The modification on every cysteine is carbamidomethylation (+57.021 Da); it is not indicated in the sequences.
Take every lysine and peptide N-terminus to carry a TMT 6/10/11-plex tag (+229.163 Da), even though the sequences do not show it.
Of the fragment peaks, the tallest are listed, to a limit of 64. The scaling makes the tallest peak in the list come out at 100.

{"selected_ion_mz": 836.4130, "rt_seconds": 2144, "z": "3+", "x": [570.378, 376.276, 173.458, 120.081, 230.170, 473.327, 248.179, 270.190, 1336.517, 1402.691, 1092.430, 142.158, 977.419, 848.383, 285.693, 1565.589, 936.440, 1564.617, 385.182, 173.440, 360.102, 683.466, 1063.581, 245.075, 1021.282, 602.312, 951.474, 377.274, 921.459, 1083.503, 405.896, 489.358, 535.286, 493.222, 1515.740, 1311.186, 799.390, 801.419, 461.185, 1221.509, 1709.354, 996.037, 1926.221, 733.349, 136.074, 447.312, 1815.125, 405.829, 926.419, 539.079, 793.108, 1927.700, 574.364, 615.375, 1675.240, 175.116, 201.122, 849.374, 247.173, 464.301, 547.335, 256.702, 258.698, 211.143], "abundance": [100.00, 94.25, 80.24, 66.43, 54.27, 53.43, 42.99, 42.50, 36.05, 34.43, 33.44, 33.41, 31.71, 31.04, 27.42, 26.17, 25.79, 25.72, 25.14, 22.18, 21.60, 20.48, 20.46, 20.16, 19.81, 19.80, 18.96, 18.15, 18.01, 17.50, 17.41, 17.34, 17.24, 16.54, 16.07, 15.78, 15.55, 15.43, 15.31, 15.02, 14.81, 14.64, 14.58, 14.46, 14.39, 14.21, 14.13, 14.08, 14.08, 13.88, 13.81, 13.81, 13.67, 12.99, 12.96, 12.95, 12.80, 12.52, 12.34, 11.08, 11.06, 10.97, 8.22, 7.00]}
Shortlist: {"WGEMDEDEDLDFLLPPK": "fairly confident, 90%"}
Modifications: only the fixed ones; Molecular formula: C108[13C]8H173N21[15N]2O36S; Monoisotopic mass: 2506.2343 Da; Matched intensity: 42%; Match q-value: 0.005; Protein match: Eukaryotic translation initiation factor 3 subunit G (EIF3G1, F4J6A1); Location: 14-30; Taxon: Arabidopsis thaliana; Order taken from the database: W1-E3, L10-D11, F12-L13
Interpreted peaks: 120.081 (F immonium); 230.170 (cleaved tag); 285.693 (y3 2+); 360.102 (int DED); 376.276 (y1); 473.327 (y2); 570.378 (y3); 602.312 (b3); 683.466 (y4); 733.349 (b4); 848.383 (b5); 977.419 (b6); 1092.430 (b7); 1221.509 (b8); 1336.517 (b9); 1564.617 (b11)

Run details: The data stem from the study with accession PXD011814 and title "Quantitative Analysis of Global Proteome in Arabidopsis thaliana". The origin of the sample is Arabidopsis thaliana. The sample: material: seedling. Proteins were digested with trypsin. Fragmentation: HCD; instrument: Q Exactive.